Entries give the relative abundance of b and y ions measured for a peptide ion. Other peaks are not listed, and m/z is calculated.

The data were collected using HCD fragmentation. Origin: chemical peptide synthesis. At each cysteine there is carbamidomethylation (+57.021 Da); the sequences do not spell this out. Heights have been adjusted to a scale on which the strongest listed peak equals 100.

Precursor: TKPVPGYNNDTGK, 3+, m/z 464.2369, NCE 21
147.11(1) [y1]
204.13(5) [y2]
213.64(1) [b4(2+)]
230.15(26) [b2]
262.17(6) [b5(2+)]
267.63(1) [y5(2+)]
290.68(7) [b6(2+)]
305.18(9) [y3]
324.65(13) [y6(2+)]
327.20(2) [b3]
372.21(14) [b7(2+)]
406.18(18) [y7(2+)]
420.21(9) [y4]
426.27(32) [b4]
429.23(6) [b8(2+)]
483.22(100) [y9(2+)]
486.25(3) [b9(2+)]
523.32(1) [b5]
532.75(2) [y10(2+)]
534.25(27) [y5]
543.76(2) [b10(2+)]
580.35(40) [b6]
581.28(23) [y11(2+)]
594.29(1) [b11(2+)]
645.33(5) [y12(2+)]
648.29(73) [y6]
743.41(13) [b7]
811.36(11) [y7]
857.45(2) [b8]
868.38(22) [y8]
965.43(16) [y9]

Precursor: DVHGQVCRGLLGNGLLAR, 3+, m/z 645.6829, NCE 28
175.12(2) [y1]
215.10(1) [b2]
352.16(19) [b3]
409.18(1) [b4]
505.24(3) [b9(2+)]
529.35(1) [y5]
537.24(3) [b5]
561.78(8) [b10(2+)]
618.32(6) [b11(2+)]
636.31(3) [b6]
643.39(3) [y6]
646.83(2) [b12(2+)]
650.37(5) [y12(2+)]
699.90(6) [y13(2+)]
700.41(13) [y7]
703.85(1) [b13(2+)]
732.36(3) [b14(2+)]
763.93(15) [y14(2+)]
788.90(1) [b15(2+)]
792.44(100) [y15(2+)]
813.49(6) [y8]
845.45(1) [b16(2+)]
860.97(18) [y16(2+)]
983.60(1) [y10]

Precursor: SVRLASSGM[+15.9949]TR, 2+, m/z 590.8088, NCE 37
175.12(100) [y1]
187.11(42) [b2]
276.17(37) [y2]
284.13(43) [y5(2+)]
343.21(66) [b3]
527.33(16) [b5]
614.36(17) [b6]
654.29(15) [y6]
701.39(19) [b7]
725.32(19) [y7]
758.42(52) [b8]
838.41(17) [y8]
905.45(19) [b9]

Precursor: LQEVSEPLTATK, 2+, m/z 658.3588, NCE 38
147.11(23) [y1]
242.15(96) [b2]
248.16(18) [y2]
319.20(21) [y3]
371.19(36) [b3]
420.25(47) [y4]
533.33(5) [y5]
630.38(100) [y6]
759.42(8) [y7]
846.46(40) [y8]
945.53(18) [y9]
1074.57(24) [y10]

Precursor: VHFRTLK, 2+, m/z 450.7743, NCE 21
147.11(16) [y1]
237.13(64) [b2]
260.20(2) [y2]
377.72(18) [b6(2+)]
384.20(6) [b3]
401.24(100) [y6(2+)]
517.35(8) [y4]
641.35(4) [b5]
664.41(96) [y5]
754.44(26) [b6]
801.47(5) [y6]

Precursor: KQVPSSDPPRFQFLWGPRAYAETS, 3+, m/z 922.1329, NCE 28
106.05(1) [y1]
207.10(1) [y2]
257.16(5) [b2]
356.23(28) [b3]
742.37(22) [b7]
894.43(3) [y8]
914.96(2) [y15(2+)]
951.45(1) [y9]
1012.01(100) [y17(2+)]
1069.53(1) [y18(2+)]
1156.56(2) [y20(2+)]
1205.08(29) [y21(2+)]
1254.62(9) [y22(2+)]
1318.65(2) [y23(2+)]

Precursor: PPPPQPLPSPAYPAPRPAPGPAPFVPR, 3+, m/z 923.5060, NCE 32
175.12(15) [y1]
186.12(3) [y3(2+)]
195.11(28) [b2]
272.17(11) [y2]
469.27(6) [y9(2+)]
517.28(9) [b5]
615.36(4) [y5]
727.41(4) [b7]
763.93(14) [y15(2+)]
845.46(10) [y16(2+)]
929.51(17) [y18(2+)]
937.53(6) [y9]
973.03(6) [y19(2+)]
1021.55(76) [y20(2+)]
1077.58(6) [b22(2+)]
1078.09(14) [y21(2+)]
1105.62(14) [y11]
1126.62(100) [y22(2+)]
1190.65(10) [y23(2+)]
1239.18(39) [y24(2+)]
1287.70(60) [y25(2+)]

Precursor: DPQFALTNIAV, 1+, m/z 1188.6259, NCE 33
213.09(3) [b2]
341.15(39) [b3]
488.21(48) [b4]
559.25(100) [b5]
672.34(54) [b6]
773.38(19) [b7]
887.43(10) [b8]
1000.51(9) [b9]

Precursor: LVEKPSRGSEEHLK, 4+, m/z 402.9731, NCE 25
147.11(6) [y1]
199.13(1) [y3(2+)]
213.16(9) [b2]
260.20(5) [y2]
263.65(2) [y4(2+)]
342.20(1) [b3]
371.69(1) [y6(2+)]
380.53(7) [y10(3+)]
397.26(3) [y3]
423.23(8) [y11(3+)]
450.57(1) [b12(3+)]
466.24(17) [y12(3+)]
478.25(2) [y8(2+)]
488.26(1) [b13(3+)]
499.27(53) [y13(3+)]
521.77(6) [y9(2+)]
526.30(1) [y4]
542.29(5) [b10(2+)]
570.29(100) [y10(2+)]
606.81(3) [b11(2+)]
634.34(17) [y11(2+)]
655.34(1) [y5]
675.34(4) [b12(2+)]
698.86(10) [y12(2+)]
742.37(1) [y6]
799.39(1) [y7]

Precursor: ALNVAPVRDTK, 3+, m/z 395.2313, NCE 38
147.11(30) [y1]
185.13(24) [b2]
248.16(45) [y2]
299.17(7) [b3]
358.21(19) [y6(2+)]
363.19(4) [y3]
393.73(7) [y7(2+)]
519.29(9) [y4]
519.29(9) [b10(2+)]
618.36(15) [y5]
715.41(100) [y6]
786.45(68) [y7]
885.52(4) [y8]